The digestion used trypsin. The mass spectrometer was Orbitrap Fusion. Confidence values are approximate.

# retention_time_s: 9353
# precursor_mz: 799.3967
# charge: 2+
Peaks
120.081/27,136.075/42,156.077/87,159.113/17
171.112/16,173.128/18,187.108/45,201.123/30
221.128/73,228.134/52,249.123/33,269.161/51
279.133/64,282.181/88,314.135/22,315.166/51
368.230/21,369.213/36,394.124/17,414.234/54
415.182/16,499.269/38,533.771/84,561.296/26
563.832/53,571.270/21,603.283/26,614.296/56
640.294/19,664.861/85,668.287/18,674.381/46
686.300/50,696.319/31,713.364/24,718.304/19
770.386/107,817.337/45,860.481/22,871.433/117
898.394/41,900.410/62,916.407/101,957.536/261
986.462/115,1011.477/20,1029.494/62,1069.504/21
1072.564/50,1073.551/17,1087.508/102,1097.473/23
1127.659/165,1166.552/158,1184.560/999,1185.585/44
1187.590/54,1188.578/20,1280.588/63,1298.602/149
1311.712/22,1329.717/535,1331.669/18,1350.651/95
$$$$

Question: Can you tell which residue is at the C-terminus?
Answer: Residue: histidine (H).

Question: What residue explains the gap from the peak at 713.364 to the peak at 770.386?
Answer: Between the peaks lies a gap of 57.022, matching glycine (G), for which the residue mass is 57.021.

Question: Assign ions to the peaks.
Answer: 156.077 (y1 +H), 269.161 (y2 +I), 368.230 (y3 +V), 499.269 (y4 +M), 614.296 (y5 +D), 713.364 (y6 +V), 770.386 (y7 +G), 871.433 (y8 +T), 986.462 (y9 +D), 1087.508 (y10 +T), 1184.560 (y11 +P), 1298.602 (y12 +N), 187.108 (b2 +VS), 414.234 (b4 +LN), 1069.504 (y10-H2O), 1166.552 (y11-H2O), 1280.588 (y12-H2O), 282.181 (b3-H2O), 159.113 (a2), 173.128 (internal SL-CO), 201.123 (internal SL), 228.134 (internal LN), 314.135 (internal PTD), 315.166 (internal SLN), 415.182 (internal PTDT), 571.270 (internal PTDTGV)

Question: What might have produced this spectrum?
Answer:
- VSLNPTDTGVDMVIH: 99%

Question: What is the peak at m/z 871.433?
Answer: The peak at m/z 871.433 belongs to y8, i.e. the last 8 residues (TGVDMVIH), charge 1+.

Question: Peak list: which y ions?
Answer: y1, y2, y3, y4, y5, y6, y7, y8, y9, y10, y11 and y12.

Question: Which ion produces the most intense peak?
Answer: What appears at m/z 1184.560 is y11, namely the last 11 residues (PTDTGVDMVIH), charge 1+.

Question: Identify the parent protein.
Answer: ACP S-malonyltransferase (APY09_06880, A0A0V8RSX2), residues 931 to 945 (not unique: other genes encoding it, 3).